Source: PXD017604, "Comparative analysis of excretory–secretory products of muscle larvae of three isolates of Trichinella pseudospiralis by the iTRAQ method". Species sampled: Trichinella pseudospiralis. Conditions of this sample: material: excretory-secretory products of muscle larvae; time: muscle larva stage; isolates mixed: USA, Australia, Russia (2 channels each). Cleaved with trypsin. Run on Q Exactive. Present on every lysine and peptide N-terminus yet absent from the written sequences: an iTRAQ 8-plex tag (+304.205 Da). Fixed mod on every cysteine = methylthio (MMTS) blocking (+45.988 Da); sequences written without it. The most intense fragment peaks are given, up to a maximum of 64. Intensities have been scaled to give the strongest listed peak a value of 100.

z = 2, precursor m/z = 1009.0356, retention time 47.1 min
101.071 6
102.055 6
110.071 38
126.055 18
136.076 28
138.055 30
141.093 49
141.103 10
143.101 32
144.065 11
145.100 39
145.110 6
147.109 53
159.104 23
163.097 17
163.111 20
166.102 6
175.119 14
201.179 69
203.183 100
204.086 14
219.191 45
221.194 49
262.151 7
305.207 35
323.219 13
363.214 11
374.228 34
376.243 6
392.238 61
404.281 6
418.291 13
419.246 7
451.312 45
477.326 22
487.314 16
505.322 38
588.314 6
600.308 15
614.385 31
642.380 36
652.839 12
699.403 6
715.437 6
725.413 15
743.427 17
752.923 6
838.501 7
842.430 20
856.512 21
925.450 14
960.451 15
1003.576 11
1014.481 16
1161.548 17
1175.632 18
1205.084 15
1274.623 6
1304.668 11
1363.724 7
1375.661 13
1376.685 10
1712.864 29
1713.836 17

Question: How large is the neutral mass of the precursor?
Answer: 2016.057 Da [(m/z − 1.00728) × 2].

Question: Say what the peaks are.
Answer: immonium E at 102.055; immonium H at 110.071; whole tag at 305.207; b1 at 392.238; y1 at 451.312; a2 at 477.326; b2-H2O at 487.314; b2 at 505.322; b8++ at 588.314; y2 at 600.308; a3 at 614.385; b3 at 642.380; b9++ at 652.839; a4 at 715.437; b4-H2O at 725.413; b4 at 743.427; b5-H2O at 838.501; y4 at 842.430; b5 at 856.512; b6 at 1003.576; y6 at 1014.481; y7 at 1161.548; b8 at 1175.632; y8 at 1274.623; b9 at 1304.668; y9 at 1375.661

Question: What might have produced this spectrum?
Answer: SLHTLFGDELCK (high)

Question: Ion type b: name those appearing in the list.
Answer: b1, b2, b3, b4, b5, b6, b8 and b9.

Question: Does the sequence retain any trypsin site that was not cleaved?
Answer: Count: 0.

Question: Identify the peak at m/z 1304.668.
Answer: The annotation at m/z 1304.668 is b9, which stands for the first 9 residues (SLHTLFGDE), charge 1+.